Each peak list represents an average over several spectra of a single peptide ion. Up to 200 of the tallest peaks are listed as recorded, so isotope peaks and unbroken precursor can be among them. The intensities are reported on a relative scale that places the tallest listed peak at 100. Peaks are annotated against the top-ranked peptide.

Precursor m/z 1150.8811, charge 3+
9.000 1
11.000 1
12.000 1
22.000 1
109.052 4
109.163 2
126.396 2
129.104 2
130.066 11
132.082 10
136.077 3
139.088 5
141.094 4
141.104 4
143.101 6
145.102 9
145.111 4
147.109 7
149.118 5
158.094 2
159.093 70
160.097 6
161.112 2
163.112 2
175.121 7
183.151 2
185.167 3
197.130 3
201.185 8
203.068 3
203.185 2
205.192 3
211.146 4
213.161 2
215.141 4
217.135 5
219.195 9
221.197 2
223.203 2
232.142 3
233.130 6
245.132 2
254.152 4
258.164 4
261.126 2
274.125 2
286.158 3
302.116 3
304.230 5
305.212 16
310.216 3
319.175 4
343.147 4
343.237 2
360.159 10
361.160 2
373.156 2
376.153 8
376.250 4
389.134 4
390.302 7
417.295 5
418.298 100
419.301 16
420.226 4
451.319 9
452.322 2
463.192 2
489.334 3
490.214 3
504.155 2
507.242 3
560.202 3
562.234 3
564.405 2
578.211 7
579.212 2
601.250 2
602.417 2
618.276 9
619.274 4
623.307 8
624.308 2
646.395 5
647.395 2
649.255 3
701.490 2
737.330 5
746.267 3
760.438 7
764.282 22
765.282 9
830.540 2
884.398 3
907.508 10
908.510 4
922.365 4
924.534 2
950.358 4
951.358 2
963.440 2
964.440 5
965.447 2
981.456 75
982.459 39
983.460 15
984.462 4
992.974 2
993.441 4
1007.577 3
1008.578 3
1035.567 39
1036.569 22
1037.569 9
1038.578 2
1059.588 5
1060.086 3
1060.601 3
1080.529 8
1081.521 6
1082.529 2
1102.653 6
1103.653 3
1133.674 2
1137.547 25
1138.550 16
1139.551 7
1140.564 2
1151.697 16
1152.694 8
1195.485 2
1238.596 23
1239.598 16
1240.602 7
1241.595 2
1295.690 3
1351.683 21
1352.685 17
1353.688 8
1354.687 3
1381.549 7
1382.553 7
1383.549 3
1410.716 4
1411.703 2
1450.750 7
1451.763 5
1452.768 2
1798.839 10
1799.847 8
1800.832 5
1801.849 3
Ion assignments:
mz,ion
175.121,y1 +R
232.142,y2 +G
319.175,y3 +S
420.226,y4 +T
737.330,y7 +DMA
884.398,y8 +F
981.456,y9 +P
1080.529,y10 +V
1137.547,y11 +G
1238.596,y12 +T
1351.683,y13 +I
1450.750,y14 +V
418.298,b1 +(itraq8)-L
646.395,b3 +PM
760.438,b4 +N
907.508,b5 +F
1035.567,b6 +Q
1295.690,b8 +PY
1410.716,b9 +D
1798.839,b13
158.094,y1-17
360.159,y7-18^2
963.440,y9-18
964.440,y9-17
390.302,a1
1007.577,a6
185.167,VI-28 internal
197.130,VP internal
203.068,DS internal
213.161,VI internal
215.141,IT internal
217.135,PF-28 internal
233.130,PY-28 internal
245.132,PF internal
254.152,GVP internal
261.126,PY internal
343.147,PMN internal
376.153,PYD internal
389.134,DSDA internal
463.192,PYDS internal
490.214,PMNF internal
562.234,PFDMA internal
578.211,PYDSD internal
618.276,PMNFQ internal
649.255,PYDSDA internal
136.077,imm(Y)
159.093,imm(W)
305.212,whole tag
160.097,imm(W) iso1
419.301,b1 iso1
579.212,PYDSD internal iso1
619.274,PMNFQ internal iso1
647.395,b3 iso1
908.510,b5 iso1
965.447,y9-17 iso1
982.459,y9 iso1
983.460,y9 iso2
984.462,y9 iso3
1008.578,a6 iso1
1036.569,b6 iso1
1037.569,b6 iso2
1038.578,b6 iso3
1081.521,y10 iso1
1082.529,y10 iso2
1138.550,y11 iso1
1139.551,y11 iso2
1140.564,y11 iso3
1239.598,y12 iso1
1240.602,y12 iso2
1241.595,y12 iso3
1352.685,y13 iso1
1353.688,y13 iso2
1354.687,y13 iso3
1411.703,b9 iso1
1451.763,y14 iso1
1452.768,y14 iso2
1799.847,b13 iso1
1800.832,b13 iso2
1801.849,b13 iso3
Best match: (itraq8)-LPMNFQPYDSDADW(ox)VITGVPFDMATSGR, probability 99%
Mods: an iTRAQ 8-plex tag on the N-terminus and oxidation on W14 | Elemental formula: C147[13C]7H228N37[15N]O48S2 | Monoisotopic mass: 3449.6215 Da | Matched intensity: 72% | Cleavages seen: 20 of 27 | Order not fixed by the main ion series: P2-M3, P7-Y8, S10-D13, D22-A24

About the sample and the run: The sample material stems from Escherichia coli. Fragmentation used: HCD.